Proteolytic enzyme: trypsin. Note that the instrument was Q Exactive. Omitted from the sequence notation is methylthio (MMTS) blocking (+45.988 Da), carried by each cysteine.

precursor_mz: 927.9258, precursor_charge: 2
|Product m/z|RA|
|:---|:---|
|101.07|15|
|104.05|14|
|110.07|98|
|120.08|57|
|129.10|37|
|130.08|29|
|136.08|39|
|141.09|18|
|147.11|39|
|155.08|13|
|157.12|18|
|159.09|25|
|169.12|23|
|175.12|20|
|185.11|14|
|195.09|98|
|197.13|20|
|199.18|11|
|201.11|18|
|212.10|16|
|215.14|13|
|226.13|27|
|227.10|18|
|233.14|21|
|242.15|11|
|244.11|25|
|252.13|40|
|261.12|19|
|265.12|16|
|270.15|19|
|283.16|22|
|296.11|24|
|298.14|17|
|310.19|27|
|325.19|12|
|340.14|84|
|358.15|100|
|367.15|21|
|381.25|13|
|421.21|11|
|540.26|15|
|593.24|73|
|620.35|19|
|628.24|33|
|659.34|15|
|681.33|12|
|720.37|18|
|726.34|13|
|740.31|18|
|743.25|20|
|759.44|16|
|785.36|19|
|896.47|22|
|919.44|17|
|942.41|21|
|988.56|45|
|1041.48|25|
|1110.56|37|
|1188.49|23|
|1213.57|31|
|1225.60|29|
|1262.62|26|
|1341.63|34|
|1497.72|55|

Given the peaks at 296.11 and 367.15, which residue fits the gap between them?
Taking the difference yields 71.04, in agreement with alanine (A), residue mass 71.04.

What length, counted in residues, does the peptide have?
Length: 16 residues.

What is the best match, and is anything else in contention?
#1 HGYPVIAYDVFPEACK	strong, 90%

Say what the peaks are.
H immonium (110.07) | F immonium (120.08) | y1-H2O+ (129.10) | Y immonium (136.08) | y1+ (147.11) | b2+ (195.09) | internal-PV (197.13) | internal-YP (261.12) | y2+ (296.11) | internal-PEA (298.14) | b3-H2O+ (340.14) | b3+ (358.15) | y3+ (367.15) | internal-PVIA (381.25) | y5+ (593.24) | y6+ (740.31) | b11+ (1262.62) | y13+ (1497.72)

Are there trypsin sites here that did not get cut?
Zero.